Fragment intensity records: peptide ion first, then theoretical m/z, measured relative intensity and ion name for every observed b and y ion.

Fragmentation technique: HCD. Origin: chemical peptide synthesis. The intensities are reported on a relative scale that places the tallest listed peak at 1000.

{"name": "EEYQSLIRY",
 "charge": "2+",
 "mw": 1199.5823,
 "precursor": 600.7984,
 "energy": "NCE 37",
 "mz_array": [182.081,259.092,338.182,422.156,451.266,564.350,651.382,779.441,942.504,1071.547],
 "intensity_array": [40,270,290,10,250,240,1000,540,350,30],
 "label": ["y(1)","b(2)","y(2)","b(3)","y(3)","y(4)","y(5)","y(6)","y(7)","y(8)"]}

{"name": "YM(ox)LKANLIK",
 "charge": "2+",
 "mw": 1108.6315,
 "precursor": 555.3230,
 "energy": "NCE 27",
 "mz_array": [147.113,244.166,260.197,311.106,373.281,400.274,424.190,473.791,686.456,737.365,799.540,850.449,946.575,963.533],
 "intensity_array": [280,20,130,320,50,30,90,190,290,40,1000,130,120,130],
 "label": ["y(1)","y(4)^2","y(2)","b(2)","y(3)","y(7)^2","b(3)","y(8)^2","y(6)","b(6)","y(7)","b(7)","y(8)","b(8)"]}

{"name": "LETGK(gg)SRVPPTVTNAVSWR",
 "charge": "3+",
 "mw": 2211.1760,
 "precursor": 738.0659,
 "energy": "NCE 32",
 "mz_array": [175.119,243.134,361.198,401.203,417.217,448.230,547.299,565.801,590.328,614.328,618.336,730.373,732.379,741.912,785.428,833.426,886.474,932.495,935.008,985.543,1033.542,1050.053,1130.595,1227.648],
 "intensity_array": [160,300,30,40,50,120,180,90,50,310,160,80,260,50,210,430,140,160,290,1000,160,160,200,210],
 "label": ["y(1)","b(2)","y(2)","b(4)","y(7)^2","y(3)","y(4)","y(10)^2","b(10)^2","y(11)^2","y(5)","b(6)","y(6)","y(13)^2","y(14)^2","y(7)","b(7)","y(8)","y(16)^2","b(8)","y(9)","y(18)^2","y(10)","y(11)"]}

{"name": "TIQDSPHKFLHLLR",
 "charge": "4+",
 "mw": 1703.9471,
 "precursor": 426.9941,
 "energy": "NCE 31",
 "mz_array": [175.119,215.139,269.677,288.203,326.219,355.222,387.573,399.753,401.287,416.584,454.926,463.800,497.612,532.330,535.307,538.346,580.856,624.372,651.430,681.886,745.915,798.498,926.593],
 "intensity_array": [409,409,636,318,136,318,636,227,1000,318,182,545,136,727,45,1000,455,273,455,500,91,727,318],
 "label": ["y(1)","b(2)","y(4)^2","y(2)","y(5)^2","y(8)^3","y(9)^3","y(6)^2","y(3)","y(10)^3","y(11)^3","y(7)^2","y(12)^3","y(8)^2","y(13)^3","y(4)","y(9)^2","y(10)^2","y(5)","y(11)^2","y(12)^2","y(6)","y(7)"]}

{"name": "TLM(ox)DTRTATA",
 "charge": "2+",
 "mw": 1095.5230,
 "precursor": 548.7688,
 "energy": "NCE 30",
 "mz_array": [191.103,215.139,418.203,441.703,453.721,498.245,504.245,519.289,620.336,735.363,882.399,906.435],
 "intensity_array": [250,380,80,170,160,170,100,80,180,630,1000,190],
 "label": ["y(2)","b(2)","b(7)^2","y(8)^2","b(8)^2","y(9)^2","b(9)^2","y(5)","y(6)","y(7)","y(8)","b(8)"]}

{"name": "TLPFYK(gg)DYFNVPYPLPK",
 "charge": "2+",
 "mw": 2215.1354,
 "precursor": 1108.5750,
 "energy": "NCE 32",
 "mz_array": [147.113,215.139,244.166,454.302,617.366,714.419,797.917,813.487,879.448,927.530,1001.509,1074.598,1237.662,1352.688,1594.826,1757.890],
 "intensity_array": [70,140,910,660,70,1000,60,170,130,170,450,260,250,380,160,80],
 "label": ["y(1)","b(2)","y(2)","y(4)","y(5)","y(6)","y(12)^2","y(7)","y(13)^2","y(8)","y(15)^2","y(9)","y(10)","y(11)","y(12)","y(13)"]}

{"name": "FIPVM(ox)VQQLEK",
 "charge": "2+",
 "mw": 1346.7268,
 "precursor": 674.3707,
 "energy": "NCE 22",
 "mz_array": [261.160,544.294,891.460,1087.582],
 "intensity_array": [60,1000,10,90],
 "label": ["b(2)","y(9)^2","y(7)","y(9)"]}

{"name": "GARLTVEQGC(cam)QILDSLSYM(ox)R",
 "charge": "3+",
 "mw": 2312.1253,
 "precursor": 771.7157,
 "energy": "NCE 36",
 "mz_array": [129.066,175.119,285.167,322.154,364.208,398.251,428.238,456.749,485.218,499.299,536.764,572.250,598.367,600.793,657.335,685.334,727.410,855.468,887.393,912.490,996.496,1000.477,1072.520,1113.561,1200.579,1313.663],
 "intensity_array": [113,282,197,85,85,99,127,141,127,282,42,521,676,42,56,155,1000,605,648,591,28,591,338,127,423,85],
 "label": ["b(2)","y(1)","b(3)","y(2)","b(7)^2","b(4)","b(8)^2","b(9)^2","y(3)","b(5)","b(10)^2","y(4)","b(6)","b(11)^2","b(12)^2","y(5)","b(7)","b(8)","y(7)","b(9)","b(18)^2","y(8)","b(10)","y(9)","b(11)","b(12)"]}

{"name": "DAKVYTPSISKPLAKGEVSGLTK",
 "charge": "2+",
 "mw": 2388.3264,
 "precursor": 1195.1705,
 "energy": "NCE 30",
 "mz_array": [248.160,315.166,414.235,418.266,505.298,577.298,604.366,678.346,790.430,856.501,907.025,918.525,975.515,988.557,989.563,1038.091,1071.594,1102.138,1102.647,1122.118,1137.657,1190.642,1199.699,1414.826],
 "intensity_array": [118,353,1000,118,235,588,118,941,235,471,412,177,177,353,118,353,177,235,118,412,588,294,706,235],
 "label": ["y(2)","b(3)","b(4)","y(4)","y(5)","b(5)","y(6)","b(6)","y(8)","y(17)^2","y(18)^2","y(9)","b(9)","y(19)^2","y(10)","y(20)^2","b(21)^2","y(21)^2","y(11)","b(22)^2","y(22)^2","b(11)","y(12)","y(14)"]}

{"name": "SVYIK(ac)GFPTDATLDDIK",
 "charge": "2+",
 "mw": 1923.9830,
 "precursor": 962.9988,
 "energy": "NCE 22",
 "mz_array": [147.113,187.108,260.197,350.171,463.255,490.251,603.335,633.361,690.382,704.383,731.875,775.420,788.417,837.451,869.949,991.494,1035.551,1088.547,1150.578,1235.615,1292.637,1322.663,1435.747,1462.742,1575.826],
 "intensity_array": [20,10,10,250,180,40,40,280,90,40,180,50,300,330,460,20,10,1000,10,200,870,20,10,280,50],
 "label": ["y(1)","b(2)","y(2)","b(3)","b(4)","y(4)","y(5)","b(5)","b(6)","y(6)","y(13)^2","y(7)","y(14)^2","b(7)","y(15)^2","y(9)","b(9)","y(10)","b(10)","y(11)","y(12)","b(12)","b(13)","y(13)","y(14)"]}

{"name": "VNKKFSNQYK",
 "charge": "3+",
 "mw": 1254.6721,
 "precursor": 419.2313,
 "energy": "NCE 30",
 "mz_array": [147.113,214.119,309.192,310.176,409.730,438.235,457.740,473.759,521.788,552.278,555.291,578.809,639.310,786.378,914.473],
 "intensity_array": [300,90,30,230,30,70,150,30,470,130,20,1000,370,730,520],
 "label": ["y(1)","b(2)","b(5)^2","y(2)","b(7)^2","y(3)","y(7)^2","b(8)^2","y(8)^2","y(4)","b(9)^2","y(9)^2","y(5)","y(6)","y(7)"]}

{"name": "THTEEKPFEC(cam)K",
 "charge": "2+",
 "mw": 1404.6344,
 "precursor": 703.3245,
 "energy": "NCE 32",
 "mz_array": [147.113,239.114,307.143,340.162,469.204,584.271,598.247,630.272,652.801,680.307,726.342,808.402,937.445,970.463,1066.487,1099.505,1167.535],
 "intensity_array": [50,1000,290,120,50,50,70,50,190,490,60,160,90,50,160,50,600],
 "label": ["y(1)","b(2)","y(2)","b(3)","b(4)","y(9)^2","b(5)","b(10)^2","y(10)^2","y(5)","b(6)","y(6)","y(7)","b(8)","y(8)","b(9)","y(9)"]}

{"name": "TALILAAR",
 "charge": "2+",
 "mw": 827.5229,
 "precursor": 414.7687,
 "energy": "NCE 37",
 "mz_array": [173.092,175.119,246.156,286.176,317.193,430.277,543.361,656.445,727.482],
 "intensity_array": [670,470,70,160,250,1000,730,510,80],
 "label": ["b(2)","y(1)","y(2)","b(3)","y(3)","y(4)","y(5)","y(6)","y(7)"]}